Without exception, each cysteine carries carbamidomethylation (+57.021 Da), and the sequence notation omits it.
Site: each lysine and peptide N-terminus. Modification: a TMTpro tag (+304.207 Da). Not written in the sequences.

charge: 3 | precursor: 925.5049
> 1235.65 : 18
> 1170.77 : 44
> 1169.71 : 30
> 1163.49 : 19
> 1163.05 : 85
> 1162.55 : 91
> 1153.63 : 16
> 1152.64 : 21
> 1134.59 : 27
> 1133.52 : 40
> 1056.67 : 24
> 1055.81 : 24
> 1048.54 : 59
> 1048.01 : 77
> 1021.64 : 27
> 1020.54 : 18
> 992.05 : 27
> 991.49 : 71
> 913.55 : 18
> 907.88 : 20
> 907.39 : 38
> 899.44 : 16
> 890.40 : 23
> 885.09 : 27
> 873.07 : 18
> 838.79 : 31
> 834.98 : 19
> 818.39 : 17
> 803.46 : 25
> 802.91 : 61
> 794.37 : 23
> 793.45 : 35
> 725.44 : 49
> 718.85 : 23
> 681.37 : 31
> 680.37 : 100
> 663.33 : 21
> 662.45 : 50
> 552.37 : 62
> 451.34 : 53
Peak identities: 451.34 = y1, 552.37 = y2, 680.37 = y3, 681.37 = y3 isotope, 718.85 = b11++, 793.45 = y4, 802.91 = b13-H2O++, 818.39 = b5, 991.49 = b16++, 1020.54 = b7, 1021.64 = y6, 1048.01 = b17++, 1133.52 = b8, 1152.64 = y7, 1153.63 = y7 isotope, 1162.55 = b19++
Peptide call: ELGDVTTLTDSSVMDLIQTK
Estimated confidence: firm, 99%
Modifications: only the fixed ones
Chemical formula: C107[13C]14H206N24[15N]4O42S
Precursor mass error: +0.4 ppm
Backbone bonds with an ion: 10 of 19
Observed mass: 2773.493 Da

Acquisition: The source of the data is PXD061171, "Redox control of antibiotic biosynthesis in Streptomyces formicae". The origin of the sample is Streptomyces formicae. Recorded for this sample: material: whole-cell biomass; medium: SFM agar; time: 5 days growth. Protein digestion was performed with trypsin. Instrument used: Orbitrap Eclipse. Fragmentation used: CID. Fragment m/z values are accurate only to about 0.5.